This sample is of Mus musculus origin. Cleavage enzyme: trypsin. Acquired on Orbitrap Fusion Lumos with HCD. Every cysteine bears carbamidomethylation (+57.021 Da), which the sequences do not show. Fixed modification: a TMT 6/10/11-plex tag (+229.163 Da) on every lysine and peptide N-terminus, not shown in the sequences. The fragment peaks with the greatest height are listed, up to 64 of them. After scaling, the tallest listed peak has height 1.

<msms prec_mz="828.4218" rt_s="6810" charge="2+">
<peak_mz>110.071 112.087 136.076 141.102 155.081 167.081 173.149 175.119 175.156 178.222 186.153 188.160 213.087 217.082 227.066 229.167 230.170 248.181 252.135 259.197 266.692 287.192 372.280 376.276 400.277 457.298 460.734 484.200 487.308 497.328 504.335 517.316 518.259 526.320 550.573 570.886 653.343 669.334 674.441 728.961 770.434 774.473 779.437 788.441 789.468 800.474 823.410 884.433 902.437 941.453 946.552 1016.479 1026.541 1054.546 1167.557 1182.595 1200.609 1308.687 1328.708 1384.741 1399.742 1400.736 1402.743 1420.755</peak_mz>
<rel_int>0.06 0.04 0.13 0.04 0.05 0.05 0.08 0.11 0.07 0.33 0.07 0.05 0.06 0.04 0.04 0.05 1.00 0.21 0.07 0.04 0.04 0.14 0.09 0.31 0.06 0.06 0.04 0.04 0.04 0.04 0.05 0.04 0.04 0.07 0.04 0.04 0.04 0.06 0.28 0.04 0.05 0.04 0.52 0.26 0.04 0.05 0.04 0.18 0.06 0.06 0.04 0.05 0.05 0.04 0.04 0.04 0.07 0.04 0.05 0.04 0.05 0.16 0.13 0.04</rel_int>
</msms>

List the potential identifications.
GLGS[Phospho]NEDGLQK (99%)

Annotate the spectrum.
cleaved tag 230.170
a1+ 259.197
b1+ 287.192
a2+ 372.280
y1+ 376.276
b2+ 400.277
b3+ 457.298
y2-NH3+ 487.308
y2+ 504.335
b4-H3PO4+ 526.320
y4+ 674.441
precursor-H3PO4++ 779.437
y5+ 789.468
b7-H3PO4+ 884.433
b8-H3PO4+ 941.453
b9-H3PO4+ 1054.546
b10-H3PO4+ 1182.595

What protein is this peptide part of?
E3 ubiquitin-protein ligase TRIM47 (Trim47, Q8C0E3), residues 390 to 400.